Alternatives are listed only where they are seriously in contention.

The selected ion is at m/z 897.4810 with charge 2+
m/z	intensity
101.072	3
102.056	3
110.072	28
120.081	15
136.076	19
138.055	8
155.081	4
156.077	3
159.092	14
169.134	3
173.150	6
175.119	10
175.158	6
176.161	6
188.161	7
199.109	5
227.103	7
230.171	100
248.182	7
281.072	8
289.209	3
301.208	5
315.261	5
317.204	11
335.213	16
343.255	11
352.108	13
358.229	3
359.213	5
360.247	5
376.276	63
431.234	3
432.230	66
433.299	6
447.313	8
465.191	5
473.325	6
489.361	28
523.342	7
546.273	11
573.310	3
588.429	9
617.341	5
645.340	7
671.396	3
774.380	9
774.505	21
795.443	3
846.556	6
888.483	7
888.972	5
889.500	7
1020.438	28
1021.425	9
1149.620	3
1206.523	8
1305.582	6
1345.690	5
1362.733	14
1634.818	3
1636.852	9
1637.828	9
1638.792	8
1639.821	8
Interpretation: [TMT6plex]-SN[Deamidated]NVEMDWVLK[TMT6plex]
Probability correct: 99%
Close rivals: none
Chemical formula: C74[13C]8H130N16[15N]2O24S | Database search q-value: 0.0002 | Protein match: Heterogeneous nuclear ribonucleoprotein H (HNRNPH1, P31943) | Position in protein: 88-98 | Organism: Homo sapiens | Residues the ladder does not order: M6-D7
Assignments: 230.17: tag ion, 432.23: b2, 376.28: y1, 489.36: y2, 1020.44: b7, 774.51: y4, 1362.73: y9, 159.09: immonium W, 317.20: b1, 546.27: b3, 588.43: y3, 774.38: b5, 1206.52: b8, 645.34: b4, 888.48: p-H2O++, 1305.58: b9, 888.97: p-NH3++, 1345.69: y9-NH3, 289.21: a1, 102.06: immonium E, 1149.62: y7

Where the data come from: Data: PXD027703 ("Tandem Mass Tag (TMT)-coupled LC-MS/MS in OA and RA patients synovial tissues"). Source organism: Homo sapiens. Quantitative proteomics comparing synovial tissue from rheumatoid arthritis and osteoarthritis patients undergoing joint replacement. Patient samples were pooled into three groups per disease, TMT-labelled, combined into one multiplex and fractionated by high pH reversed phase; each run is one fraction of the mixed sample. Conditions of this sample: run type: fraction series; material: synovial tissue; mixed groups: rheumatoid arthritis pools and osteoarthritis pools; extract: high pH reversed-phase peptide fraction. The proteins underwent trypsin digestion. The measurements used Q Exactive as the mass spectrometer and HCD for fragmentation.